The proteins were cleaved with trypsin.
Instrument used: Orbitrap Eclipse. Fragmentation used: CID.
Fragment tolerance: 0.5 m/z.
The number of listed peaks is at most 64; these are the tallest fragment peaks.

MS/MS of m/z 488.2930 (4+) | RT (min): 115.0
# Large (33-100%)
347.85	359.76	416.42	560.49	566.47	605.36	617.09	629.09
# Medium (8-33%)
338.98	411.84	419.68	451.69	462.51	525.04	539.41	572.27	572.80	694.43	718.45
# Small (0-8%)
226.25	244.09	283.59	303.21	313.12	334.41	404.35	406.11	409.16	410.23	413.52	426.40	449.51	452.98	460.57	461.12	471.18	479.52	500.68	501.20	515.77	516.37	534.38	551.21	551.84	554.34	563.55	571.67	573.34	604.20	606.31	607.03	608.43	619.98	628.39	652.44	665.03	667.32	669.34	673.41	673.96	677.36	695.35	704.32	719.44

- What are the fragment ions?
  y3 2+ at 347.85, b6 2+ at 451.69, y6 2+ at 525.04, b2 at 534.38, y7 2+ at 560.49, y2 at 566.47, b8 2+ at 572.27, b3 at 605.36, b3 isotope at 606.31, y8 2+ at 617.09, b9 2+ at 629.09, y9 2+ at 673.41, y3 at 694.43, y3 isotope at 695.35, b4 at 718.45, b4 isotope at 719.44

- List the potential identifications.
  [TMTpro]-DNALLAQLIQDK[TMTpro]
Estimated confidence: 99%

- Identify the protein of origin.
  Syntaxin-binding protein 1 (Stxbp1, O08599), residues 197 to 208.

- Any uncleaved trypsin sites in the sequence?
  No missed sites.